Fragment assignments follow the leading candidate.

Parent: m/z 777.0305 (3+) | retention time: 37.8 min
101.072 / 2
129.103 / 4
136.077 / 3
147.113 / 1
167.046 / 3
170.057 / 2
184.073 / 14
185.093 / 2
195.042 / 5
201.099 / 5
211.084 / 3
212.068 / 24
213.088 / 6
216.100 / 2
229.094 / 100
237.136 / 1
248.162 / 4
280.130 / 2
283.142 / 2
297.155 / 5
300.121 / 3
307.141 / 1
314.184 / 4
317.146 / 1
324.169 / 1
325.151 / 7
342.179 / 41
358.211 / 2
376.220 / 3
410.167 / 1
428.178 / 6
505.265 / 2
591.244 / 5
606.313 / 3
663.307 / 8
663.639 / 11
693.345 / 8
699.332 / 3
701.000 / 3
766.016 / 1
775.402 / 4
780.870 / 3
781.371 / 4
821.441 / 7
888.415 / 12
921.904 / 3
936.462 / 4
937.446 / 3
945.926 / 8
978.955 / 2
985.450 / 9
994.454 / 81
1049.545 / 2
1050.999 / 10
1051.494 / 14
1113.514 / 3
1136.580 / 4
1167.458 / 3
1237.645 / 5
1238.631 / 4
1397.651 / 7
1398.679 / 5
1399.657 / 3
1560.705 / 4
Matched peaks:
101.072,imm(Q)
129.103,y1-18
136.077,imm(Y)
147.113,y1
185.093,internal PD-28
201.099,a2
211.084,b2-18
212.068,b2-17
213.088,internal PD
216.100,internal SQ
229.094,b2
248.162,y2
300.121,internal PDS
314.184,a3
324.169,b3-18
325.151,b3-17
342.179,b3
358.211,y3-18
376.220,y3
428.178,internal PDSQ
505.265,y4
591.244,internal PDSQY
606.313,y5
663.307,y17(3+)
663.639,y17(3+) 13C
693.345,y6
699.332,y12(2+)
701.000,y18(3+)
780.870,y13(2+)
781.371,y13(2+) 13C
821.441,y7
888.415,y15(2+)
936.462,y8
945.926,y16(2+)
985.450,y17-18(2+)
994.454,y17(2+)
1049.545,y9
1050.999,y18(2+)
1051.494,y18(2+) 13C
1136.580,y10
1237.645,y11
1397.651,y12
Call: NNLPDSQYC(cam)TSLDKSTEQTK
ID confidence: 0.99
Also possible: none found
Modifications: carbamidomethylation on C9; Chemical formula: C95H153N27O39S; Precursor error: +6.7 ppm; Share of listed intensity explained: 86%; Cleavages seen: 17 of 19; Observed mass: 2328.070 Da

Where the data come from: In terms of species, the sample is from Homo sapiens. The sample: extract: whole proteome; method: triplex SILAC (light/medium/heavy), basic reversed-phase fractionation, Q Exactive; silac mix: light DMSO, medium lenalidomide 1 uM, heavy lenalidomide 10 uM; fraction: 15. Digestion protease: trypsin. The technique used to fragment the peptides was HCD.